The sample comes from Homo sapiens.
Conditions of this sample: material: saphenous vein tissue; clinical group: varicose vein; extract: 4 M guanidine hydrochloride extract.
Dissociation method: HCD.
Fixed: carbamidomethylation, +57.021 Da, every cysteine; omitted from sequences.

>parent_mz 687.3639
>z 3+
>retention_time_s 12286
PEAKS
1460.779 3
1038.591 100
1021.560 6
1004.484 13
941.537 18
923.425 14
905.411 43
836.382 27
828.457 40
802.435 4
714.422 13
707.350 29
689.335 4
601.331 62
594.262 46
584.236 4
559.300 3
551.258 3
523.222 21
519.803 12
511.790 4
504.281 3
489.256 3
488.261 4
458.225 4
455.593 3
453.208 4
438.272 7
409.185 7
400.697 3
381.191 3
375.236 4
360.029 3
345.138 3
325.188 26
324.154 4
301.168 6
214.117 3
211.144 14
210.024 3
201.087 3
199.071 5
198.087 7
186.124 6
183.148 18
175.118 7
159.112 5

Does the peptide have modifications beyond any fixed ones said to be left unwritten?
Yes. Modification list: carbamylation on the N-terminus.

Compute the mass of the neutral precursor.
2059.070 Da, calculated as (m/z − 1.00728) × 3.

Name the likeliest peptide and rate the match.
[Carbamyl]-LDHNALESVPLNLPESLR
Chance of being right: 99%
Alternative assignments: none found

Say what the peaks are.
| m/z | ion |
|---|---|
| 175.118 | y(1) |
| 183.148 | int PL-CO |
| 211.144 | int PL |
| 301.168 | y(5)++ |
| 325.188 | int PLN |
| 375.236 | y(3) |
| 381.191 | a(3) |
| 409.185 | b(3) |
| 438.272 | int PLNL |
| 453.208 | b(8)-H2O++ |
| 504.281 | y(4) |
| 519.803 | y(9)++ |
| 523.222 | b(4) |
| 594.262 | b(5) |
| 601.331 | y(5) |
| 689.335 | b(6)-H2O |
| 707.350 | b(6) |
| 714.422 | y(6) |
| 828.457 | y(7) |
| 836.382 | b(7) |
| 905.411 | b(8)-H2O |
| 923.425 | b(8) |
| 941.537 | y(8) |
| 1004.484 | b(9)-H2O |
| 1021.560 | y(9)-NH3 |
| 1038.591 | y(9) |

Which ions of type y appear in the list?
y1, y3, y4, y5, y6, y7, y8 and y9.